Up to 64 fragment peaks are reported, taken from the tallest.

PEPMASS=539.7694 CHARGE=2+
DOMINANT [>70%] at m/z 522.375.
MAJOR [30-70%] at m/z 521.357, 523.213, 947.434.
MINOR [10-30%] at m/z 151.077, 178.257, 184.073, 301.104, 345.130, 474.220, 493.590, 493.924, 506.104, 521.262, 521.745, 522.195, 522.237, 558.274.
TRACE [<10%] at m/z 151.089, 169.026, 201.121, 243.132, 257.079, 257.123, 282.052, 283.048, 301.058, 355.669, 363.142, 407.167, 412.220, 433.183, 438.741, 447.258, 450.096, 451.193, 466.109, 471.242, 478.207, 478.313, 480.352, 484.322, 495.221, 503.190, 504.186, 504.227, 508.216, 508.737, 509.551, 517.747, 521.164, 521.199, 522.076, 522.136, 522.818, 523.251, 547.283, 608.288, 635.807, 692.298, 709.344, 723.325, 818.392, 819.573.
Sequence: IEIDSPYEI, good, 90%
Modified residues: none
Molecular formula: C49H75N9O18
Theoretical neutral mass: 1077.5230 Da
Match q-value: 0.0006
Protein match: Dolichyl-diphosphooligosaccharide--protein glycosyltransferase subunit 1 (RPN1, P04843)
Position in protein: 381-389
Taxon: Homo sapiens
Fragment ions: 243.13 (b2), 471.24 (b4), 521.26 (y4), 558.27 (b5), 608.29 (y5), 723.33 (y6), 818.39 (b7), 947.43 (b8)

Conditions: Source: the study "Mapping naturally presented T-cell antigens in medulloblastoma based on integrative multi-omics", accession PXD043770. The sample originates from Homo sapiens. Sample details: material: brain tumor tissue; clinical group: medulloblastoma; extract: HLA class I immunoprecipitation (W6/32). The peptides under study were measured in the absence of a protease digestion step. Fragmentation was carried out by CID, with Orbitrap Fusion Lumos as the instrument.